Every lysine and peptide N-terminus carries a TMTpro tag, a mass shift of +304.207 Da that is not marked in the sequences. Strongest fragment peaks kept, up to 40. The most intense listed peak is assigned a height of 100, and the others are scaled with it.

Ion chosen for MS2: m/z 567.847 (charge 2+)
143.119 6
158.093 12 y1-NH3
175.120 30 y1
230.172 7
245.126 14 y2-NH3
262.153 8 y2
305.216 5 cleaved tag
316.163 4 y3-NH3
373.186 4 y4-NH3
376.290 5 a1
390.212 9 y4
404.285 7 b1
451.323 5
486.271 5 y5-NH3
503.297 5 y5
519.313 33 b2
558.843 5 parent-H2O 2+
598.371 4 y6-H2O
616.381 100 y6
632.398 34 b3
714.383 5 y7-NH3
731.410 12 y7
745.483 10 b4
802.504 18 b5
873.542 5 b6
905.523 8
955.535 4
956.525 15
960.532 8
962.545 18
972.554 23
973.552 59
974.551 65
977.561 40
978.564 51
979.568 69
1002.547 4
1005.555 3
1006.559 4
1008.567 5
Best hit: VDLLGASR (firm)
Explained intensity: 46% | Bonds covered: 7 of 7 | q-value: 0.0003 | Observed mass: 1133.679 Da

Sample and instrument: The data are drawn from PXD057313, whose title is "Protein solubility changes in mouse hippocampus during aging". Sample organism: Mus musculus. Recorded for this sample: run type: fraction series; material: hippocampus; fraction: 1. The protease used was trypsin. The instrument in this experiment was Orbitrap Exploris 480; ions were fragmented by HCD.